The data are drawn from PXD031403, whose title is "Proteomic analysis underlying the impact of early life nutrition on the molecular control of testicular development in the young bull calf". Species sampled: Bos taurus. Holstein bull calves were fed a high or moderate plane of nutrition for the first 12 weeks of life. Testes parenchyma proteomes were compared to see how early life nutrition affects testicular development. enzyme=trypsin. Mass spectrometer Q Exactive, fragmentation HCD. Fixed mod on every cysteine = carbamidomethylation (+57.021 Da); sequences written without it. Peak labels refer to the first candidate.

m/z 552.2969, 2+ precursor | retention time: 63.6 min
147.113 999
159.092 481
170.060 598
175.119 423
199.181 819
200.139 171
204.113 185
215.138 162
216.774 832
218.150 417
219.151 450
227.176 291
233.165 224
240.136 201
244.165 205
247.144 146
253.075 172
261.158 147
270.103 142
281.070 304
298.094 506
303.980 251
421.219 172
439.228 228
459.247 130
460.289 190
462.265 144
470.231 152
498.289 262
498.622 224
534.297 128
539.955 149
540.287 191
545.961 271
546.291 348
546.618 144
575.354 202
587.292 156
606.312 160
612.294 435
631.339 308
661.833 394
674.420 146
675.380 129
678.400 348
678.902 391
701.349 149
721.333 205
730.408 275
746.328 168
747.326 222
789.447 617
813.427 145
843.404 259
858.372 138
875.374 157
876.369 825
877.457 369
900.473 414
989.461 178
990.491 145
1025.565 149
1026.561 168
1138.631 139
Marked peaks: 175.119: y1 +R | 462.265: y4 +SVT | 575.354: y5 +L | 674.420: y6 +V | 789.447: y7 +D | 900.473: y8-17 | 159.092: imm. W
Top hit: WQDVLSVTR [good]
Molecular formula: C49H78N14O15 | Calculated monoisotopic mass: 1102.5771 Da | Precursor error: +1.9 ppm | Observed mass: 1102.579 Da | Order taken from the database: W1-Q2, S6-T8